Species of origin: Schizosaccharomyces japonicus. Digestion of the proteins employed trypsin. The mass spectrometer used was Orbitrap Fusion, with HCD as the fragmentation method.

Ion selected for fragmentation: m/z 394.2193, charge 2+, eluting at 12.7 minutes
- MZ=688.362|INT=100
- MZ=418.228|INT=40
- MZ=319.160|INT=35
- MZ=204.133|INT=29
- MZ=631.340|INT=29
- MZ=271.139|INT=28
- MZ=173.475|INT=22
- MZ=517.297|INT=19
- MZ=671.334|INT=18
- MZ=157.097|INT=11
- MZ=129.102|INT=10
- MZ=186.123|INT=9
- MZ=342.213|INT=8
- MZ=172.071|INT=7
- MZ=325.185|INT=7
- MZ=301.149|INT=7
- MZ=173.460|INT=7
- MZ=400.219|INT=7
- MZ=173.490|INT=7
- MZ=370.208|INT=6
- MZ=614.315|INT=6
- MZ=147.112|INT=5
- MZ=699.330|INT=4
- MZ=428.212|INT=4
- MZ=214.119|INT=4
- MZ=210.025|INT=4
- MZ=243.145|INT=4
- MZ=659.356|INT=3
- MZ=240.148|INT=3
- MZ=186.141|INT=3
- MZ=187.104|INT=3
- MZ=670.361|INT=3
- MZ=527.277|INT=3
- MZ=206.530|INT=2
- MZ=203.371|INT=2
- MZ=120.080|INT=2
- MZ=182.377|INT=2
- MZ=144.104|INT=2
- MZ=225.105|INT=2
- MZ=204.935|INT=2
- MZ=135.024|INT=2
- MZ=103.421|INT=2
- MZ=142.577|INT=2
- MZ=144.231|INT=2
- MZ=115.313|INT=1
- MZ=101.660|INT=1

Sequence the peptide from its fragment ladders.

The precursor at m/z 394.2193, charge 2+, has a neutral mass of 786.424 Da.

y ladder from the C-terminus, baseline water + proton = 19.018:
y1 147.112: +128.094 = K
y2 204.133: +57.021 = G
y3 319.160: +115.027 = D
y4 418.228: +99.068 = V
y5 517.297: +99.069 = V
y6 631.340: +114.043 = N
y7 688.362: +57.022 = G
MH+ exceeds the last y ion by 99.07, corresponding to V

Here is the b series, read from the N-terminus and starting from a proton (1.007):
b(n) 157.097: +156.090 = a mass that would fit R, or G + V
b(n) 271.139: +114.042 = N
b(n) 370.208: +99.069 = V

matched_peptide = VGNVVDGK; calculated_mass = 786.424 Da.

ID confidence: secure
Fragment ions: 147.112 -> y1; 204.133 -> y2; 319.160 -> y3; 418.228 -> y4; 517.297 -> y5; 631.340 -> y6; 688.362 -> y7; 157.097 -> b2; 271.139 -> b3; 370.208 -> b4; 186.123 -> y2-H2O; 187.104 -> y2-NH3; 301.149 -> y3-H2O; 400.219 -> y4-H2O; 614.315 -> y6-NH3; 671.334 -> y7-NH3; 129.102 -> a2; 243.145 -> a3; 342.213 -> a4; 172.071 -> int GN; 214.119 -> int NV; 428.212 -> int NVVD